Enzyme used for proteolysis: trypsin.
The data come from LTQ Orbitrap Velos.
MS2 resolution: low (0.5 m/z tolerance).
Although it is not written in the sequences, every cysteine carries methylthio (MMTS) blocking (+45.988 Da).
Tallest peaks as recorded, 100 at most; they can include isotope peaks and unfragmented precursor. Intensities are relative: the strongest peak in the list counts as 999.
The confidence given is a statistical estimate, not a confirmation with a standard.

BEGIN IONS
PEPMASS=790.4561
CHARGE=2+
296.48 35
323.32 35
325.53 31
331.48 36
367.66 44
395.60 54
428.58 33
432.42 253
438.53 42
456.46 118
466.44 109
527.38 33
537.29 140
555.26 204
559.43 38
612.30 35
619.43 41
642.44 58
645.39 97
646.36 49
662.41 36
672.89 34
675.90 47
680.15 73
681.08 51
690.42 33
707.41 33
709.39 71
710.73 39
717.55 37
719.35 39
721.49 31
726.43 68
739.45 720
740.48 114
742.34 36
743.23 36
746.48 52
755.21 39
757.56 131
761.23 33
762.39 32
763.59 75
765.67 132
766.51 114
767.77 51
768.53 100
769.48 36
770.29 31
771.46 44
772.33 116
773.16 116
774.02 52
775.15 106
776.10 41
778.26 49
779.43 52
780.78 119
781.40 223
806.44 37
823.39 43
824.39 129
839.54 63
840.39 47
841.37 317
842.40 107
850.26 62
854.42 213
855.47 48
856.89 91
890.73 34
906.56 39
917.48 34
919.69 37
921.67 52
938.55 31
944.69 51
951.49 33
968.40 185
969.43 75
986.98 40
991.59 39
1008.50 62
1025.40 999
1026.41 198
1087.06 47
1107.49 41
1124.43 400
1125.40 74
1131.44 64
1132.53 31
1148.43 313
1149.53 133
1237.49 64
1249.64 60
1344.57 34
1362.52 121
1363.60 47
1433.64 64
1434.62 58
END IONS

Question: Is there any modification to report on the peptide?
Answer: No.

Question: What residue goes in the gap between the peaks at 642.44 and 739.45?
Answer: For a gap of 97.01, the match is proline (P), with residue mass 97.05.

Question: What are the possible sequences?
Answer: AASLLVGNDPPITLAK
Probability: 0.99

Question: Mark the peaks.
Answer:
y4 432.42
b5 456.46
b6-H2O 537.29
b6 555.26
b7 612.30
y6 642.44
b8-NH3 709.39
b8 726.43
y7 739.45
y7 13C 740.48
precursor-H2O++ 781.40
b9-H2O 823.39
b9-NH3 824.39
b9 841.37
b9 13C 842.40
y8 854.42
y8 13C 855.47
b10 938.55
y9-NH3 951.49
y9 968.40
y9 13C 969.43
y10-NH3 1008.50
y10 1025.40
y10 13C 1026.41
y11-NH3 1107.49
y11 1124.43
y11 13C 1125.40
b12-NH3 1131.44
b12-NH3 13C 1132.53
b12 1148.43
b12 13C 1149.53
y12 1237.49
b13 1249.64
b14-H2O 1344.57
b14 1362.52
b14 13C 1363.60
b15 1433.64
b15 13C 1434.62